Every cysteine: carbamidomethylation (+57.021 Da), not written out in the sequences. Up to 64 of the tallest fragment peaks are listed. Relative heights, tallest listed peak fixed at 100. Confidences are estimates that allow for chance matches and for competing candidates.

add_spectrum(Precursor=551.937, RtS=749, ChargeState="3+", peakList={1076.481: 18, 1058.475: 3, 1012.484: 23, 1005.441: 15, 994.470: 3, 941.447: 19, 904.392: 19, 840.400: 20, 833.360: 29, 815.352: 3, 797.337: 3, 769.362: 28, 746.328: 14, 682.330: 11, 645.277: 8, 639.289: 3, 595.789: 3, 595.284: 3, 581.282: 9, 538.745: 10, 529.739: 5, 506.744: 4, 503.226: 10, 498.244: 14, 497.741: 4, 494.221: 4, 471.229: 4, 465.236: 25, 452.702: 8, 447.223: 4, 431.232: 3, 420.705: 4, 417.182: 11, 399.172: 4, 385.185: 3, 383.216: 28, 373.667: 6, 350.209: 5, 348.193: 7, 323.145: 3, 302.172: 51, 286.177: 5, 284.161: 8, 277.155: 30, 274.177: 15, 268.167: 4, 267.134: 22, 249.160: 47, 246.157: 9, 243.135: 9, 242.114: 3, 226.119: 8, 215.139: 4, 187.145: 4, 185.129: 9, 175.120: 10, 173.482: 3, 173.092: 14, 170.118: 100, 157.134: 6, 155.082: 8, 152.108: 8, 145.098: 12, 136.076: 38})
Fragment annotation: 175.120 is y1+ +R; 246.157 is y2+ +A; 383.216 is y3+ +H; 498.244 is y4+ +D; 645.277 is y5+ +M[Oxidation]; 323.145 is y5++; 746.328 is y6+ +T; 373.667 is y6++; 833.360 is y7+ +S; 417.182 is y7++; 904.392 is y8+ +A; 452.702 is y8++; 1005.441 is y9+ +T; 503.226 is y9++; 1076.481 is y10+ +A; 538.745 is y10++; 595.284 is y11++ +L; 302.172 is b2+ +SK[hydroxyisobutyryl]; 465.236 is b3+ +Y; 581.282 is y5-CH4SO+; 682.330 is y6-CH4SO+; 769.362 is y7-CH4SO+; 815.352 is y7-H2O+; 385.185 is y7-CH4SO++; 840.400 is y8-CH4SO+; 420.705 is y8-CH4SO++; 941.447 is y9-CH4SO+; 471.229 is y9-CH4SO++; 494.221 is y9-H2O++; 1012.484 is y10-CH4SO+; 1058.475 is y10-H2O+; 506.744 is y10-CH4SO++; 529.739 is y10-H2O++; 284.161 is b2-H2O+; 447.223 is b3-H2O+; 274.177 is a2+; 145.098 is int. AT-CO; 155.082 is int. AT-H2O; 157.134 is int. LA-CO; 173.092 is int. AT; 185.129 is int. LA; 249.160 is int. YL-CO; 268.167 is int. LAT-H2O; 277.155 is int. YL; 286.177 is int. LAT; 348.193 is int. YLA; 136.076 is imm(Y); 595.789 is y11++ M+1
Likeliest peptide: SK[hydroxyisobutyryl]YLATASTM[Oxidation]DHAR
Est. probability: 90%
Not ruled out: none
Formula: C69H112N20O25S
Calculated monoisotopic mass: 1652.7828 Da
Matched intensity: 77%
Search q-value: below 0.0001
Protein match: Myelin basic protein (Mbp, P04370)
Taxon: Mus musculus
Precursor neutral mass: 1652.789 Da
Order not shown by the fragments: S1-K2

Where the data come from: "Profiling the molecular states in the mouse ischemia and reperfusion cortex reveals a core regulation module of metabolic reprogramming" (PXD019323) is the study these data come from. The sample was sourced from Mus musculus. Peptides were generated by digestion with trypsin. Tandem mass spectra were obtained on Q Exactive Plus by means of HCD fragmentation.